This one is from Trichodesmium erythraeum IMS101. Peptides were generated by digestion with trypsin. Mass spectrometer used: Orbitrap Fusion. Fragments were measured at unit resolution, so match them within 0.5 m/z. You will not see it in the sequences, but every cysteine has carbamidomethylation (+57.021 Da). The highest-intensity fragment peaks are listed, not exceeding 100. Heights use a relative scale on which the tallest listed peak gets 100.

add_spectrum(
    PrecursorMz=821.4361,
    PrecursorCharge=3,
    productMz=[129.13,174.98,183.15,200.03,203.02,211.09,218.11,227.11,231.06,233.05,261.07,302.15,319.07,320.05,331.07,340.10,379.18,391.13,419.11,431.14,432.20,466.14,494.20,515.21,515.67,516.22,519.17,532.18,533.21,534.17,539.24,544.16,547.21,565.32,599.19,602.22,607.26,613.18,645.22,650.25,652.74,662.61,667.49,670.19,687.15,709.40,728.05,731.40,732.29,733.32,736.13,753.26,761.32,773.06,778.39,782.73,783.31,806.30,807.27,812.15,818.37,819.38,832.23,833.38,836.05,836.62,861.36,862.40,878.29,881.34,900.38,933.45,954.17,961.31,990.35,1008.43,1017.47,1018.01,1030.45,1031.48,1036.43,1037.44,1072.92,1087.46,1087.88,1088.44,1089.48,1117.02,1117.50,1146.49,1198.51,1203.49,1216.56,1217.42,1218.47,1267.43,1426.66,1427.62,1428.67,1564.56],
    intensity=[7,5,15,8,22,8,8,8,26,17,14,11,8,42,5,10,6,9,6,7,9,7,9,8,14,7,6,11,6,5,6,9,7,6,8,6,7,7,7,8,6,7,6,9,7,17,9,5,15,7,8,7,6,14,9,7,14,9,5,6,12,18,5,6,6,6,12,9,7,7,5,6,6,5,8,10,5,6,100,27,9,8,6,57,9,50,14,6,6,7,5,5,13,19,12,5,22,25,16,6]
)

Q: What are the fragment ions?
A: y1 +R = 174.98; y3(2+) +FI = 218.11; y4 +P = 532.18; y5 +L = 645.22; y6 +S = 732.29; y7 +E = 861.36; y7(2+) = 431.14; y8 +E = 990.35; y9 +P = 1087.46; y9(2+) = 544.16; y10 +E = 1216.56; y12 +PI = 1426.66; b2 +TE = 231.06; b3 +A = 302.15; b9 = 1036.43; b19(2+) = 1087.88; y10-H2O = 1198.51; b8-H2O = 881.34; b16-H2O(2+) = 900.38; a2 = 203.02; y6 isotope = 733.32; y7 isotope = 862.40

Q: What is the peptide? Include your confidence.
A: TEAQIDKLHPIEPEESLPFIR 99%

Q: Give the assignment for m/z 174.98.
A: m/z 174.98 = y1; the last residue (R), charge 1+.

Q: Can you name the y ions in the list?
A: y1, y3, y4, y5, y6, y7, y8, y9, y10 and y12.

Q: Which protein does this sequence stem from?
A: Uroporphyrinogen decarboxylase (hemE, Q114U6), residues 106 to 126.